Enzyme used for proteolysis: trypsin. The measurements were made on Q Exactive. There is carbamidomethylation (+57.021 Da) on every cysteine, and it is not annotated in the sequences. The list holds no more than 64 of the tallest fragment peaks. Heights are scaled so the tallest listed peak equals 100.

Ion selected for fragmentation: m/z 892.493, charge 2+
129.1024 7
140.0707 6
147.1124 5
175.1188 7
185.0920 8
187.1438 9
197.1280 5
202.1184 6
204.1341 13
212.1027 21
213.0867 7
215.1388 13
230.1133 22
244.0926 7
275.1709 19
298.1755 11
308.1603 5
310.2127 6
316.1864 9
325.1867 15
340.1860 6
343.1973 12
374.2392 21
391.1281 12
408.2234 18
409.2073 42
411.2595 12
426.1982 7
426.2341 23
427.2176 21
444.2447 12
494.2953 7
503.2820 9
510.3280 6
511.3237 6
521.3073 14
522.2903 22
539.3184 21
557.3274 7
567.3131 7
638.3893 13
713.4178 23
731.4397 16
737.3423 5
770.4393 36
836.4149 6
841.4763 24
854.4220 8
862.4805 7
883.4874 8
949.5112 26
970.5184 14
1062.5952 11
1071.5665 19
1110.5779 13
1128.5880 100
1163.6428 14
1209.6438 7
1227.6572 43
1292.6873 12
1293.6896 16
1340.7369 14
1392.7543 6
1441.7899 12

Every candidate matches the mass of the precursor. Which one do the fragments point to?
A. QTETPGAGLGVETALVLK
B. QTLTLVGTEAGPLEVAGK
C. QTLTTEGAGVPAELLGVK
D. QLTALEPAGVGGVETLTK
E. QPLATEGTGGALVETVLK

It is B, QTLTLVGTEAGPLEVAGK. Matches among the b and y ions: 3 for A, 18 for B, 6 for C, 3 for D and 1 for E.

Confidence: 99%
Interpreted peaks: 129.1024 [y1-H2O], 147.1124 [y1], 187.1438 [int. TL-CO], 197.1280 [int. TL-H2O], 202.1184 [a2], 204.1341 [y2], 212.1027 [b2-H2O], 213.0867 [b2-NH3], 215.1388 [int. TL], 230.1133 [b2], 275.1709 [y3], 298.1755 [int. TLT-H2O], 316.1864 [int. TLT], 325.1867 [b3-H2O], 340.1860 [int. PLE], 343.1973 [b3], 374.2392 [y4], 426.2341 [b4-H2O], 427.2176 [b4-NH3], 444.2447 [b4], 503.2820 [y5], 539.3184 [b5-H2O], 557.3274 [b5], 567.3131 [int. PLEVAG], 638.3893 [b6-H2O], 713.4178 [b7], 770.4393 [y8], 841.4763 [y9], 883.4874 [parent-H2O^2+], 970.5184 [y10], 1071.5665 [b11], 1110.5779 [y12-H2O], 1128.5880 [y12], 1209.6438 [y13-H2O], 1227.6572 [y13], 1340.7369 [y14], 1441.7899 [y15]